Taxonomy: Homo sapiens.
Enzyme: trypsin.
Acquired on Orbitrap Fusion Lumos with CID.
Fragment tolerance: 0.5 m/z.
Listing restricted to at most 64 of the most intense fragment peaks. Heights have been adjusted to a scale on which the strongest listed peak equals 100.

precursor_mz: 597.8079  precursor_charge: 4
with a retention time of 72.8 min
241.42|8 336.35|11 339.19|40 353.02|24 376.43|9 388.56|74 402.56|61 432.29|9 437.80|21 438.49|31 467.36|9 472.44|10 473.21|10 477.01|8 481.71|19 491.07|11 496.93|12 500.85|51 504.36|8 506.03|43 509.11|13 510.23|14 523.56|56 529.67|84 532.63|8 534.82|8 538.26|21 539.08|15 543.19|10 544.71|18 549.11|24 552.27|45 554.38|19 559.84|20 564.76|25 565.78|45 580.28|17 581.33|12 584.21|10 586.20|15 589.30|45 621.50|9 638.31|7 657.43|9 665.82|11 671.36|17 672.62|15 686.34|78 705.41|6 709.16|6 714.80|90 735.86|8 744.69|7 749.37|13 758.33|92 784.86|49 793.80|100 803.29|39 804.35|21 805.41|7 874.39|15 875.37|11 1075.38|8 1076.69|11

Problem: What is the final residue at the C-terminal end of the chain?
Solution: K, that is, lysine.

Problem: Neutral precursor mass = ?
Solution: Mass (neutral) 2387.202 Da, computed as (m/z − 1.00728) × 4.

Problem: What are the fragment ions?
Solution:
- y1 +K[+229.1629], 376.43
- y4 +PPT, 671.36
- y4²⁺, 336.35
- y9²⁺, 657.43
- y11²⁺ +GG, 714.80
- y12²⁺ +S, 758.33
- y12³⁺, 506.03
- y13²⁺ +A, 793.80
- b2 +[+229.1629]-LS[+79.9663], 510.23
- b5 +PPV, 803.29
- b6 +A, 874.39
- b9 +SGG, 1075.38
- b9²⁺, 538.26
- y12-H3PO4²⁺, 709.16
- y13-H3PO4²⁺, 744.69
- b3-H2O, 589.30
- y7²⁺ or y8-H3PO4²⁺, 552.27
- y10²⁺ or b4-H2O, 686.34
- b5+i, 804.35

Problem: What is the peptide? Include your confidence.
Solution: [+229.1629]-LS[+79.9663]PPVASGGIPHQS[+79.9663]PPTK[+229.1629] (prob. 90%); or [+229.1629]-LS[+79.9663]PPVAS[+79.9663]GGIPHQSPPTK[+229.1629] (prob. 10%)

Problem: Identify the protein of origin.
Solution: Msx2-interacting protein (SPEN, Q96T58), residues 2480 to 2497.

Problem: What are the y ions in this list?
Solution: y1, y4, y9, y11, y12 and y13.

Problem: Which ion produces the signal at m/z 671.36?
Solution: Identity of m/z 671.36: y4 - the last 4 residues (PPTK), charge 1+.